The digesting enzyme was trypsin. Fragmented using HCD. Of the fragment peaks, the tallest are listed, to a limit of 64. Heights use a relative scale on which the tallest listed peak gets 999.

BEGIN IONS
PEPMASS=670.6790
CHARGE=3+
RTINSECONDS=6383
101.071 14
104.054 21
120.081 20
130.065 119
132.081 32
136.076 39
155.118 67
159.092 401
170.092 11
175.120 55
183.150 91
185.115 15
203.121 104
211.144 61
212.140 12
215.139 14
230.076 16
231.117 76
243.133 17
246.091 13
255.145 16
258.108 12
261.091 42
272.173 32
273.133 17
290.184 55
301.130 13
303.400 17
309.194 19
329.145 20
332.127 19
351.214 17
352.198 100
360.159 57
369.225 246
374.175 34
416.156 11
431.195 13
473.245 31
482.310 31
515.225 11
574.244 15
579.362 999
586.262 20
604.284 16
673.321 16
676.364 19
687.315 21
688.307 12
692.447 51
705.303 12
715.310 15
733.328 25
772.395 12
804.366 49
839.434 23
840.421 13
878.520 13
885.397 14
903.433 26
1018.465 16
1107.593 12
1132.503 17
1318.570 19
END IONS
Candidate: none found
Measured neutral mass: 2009.015 Da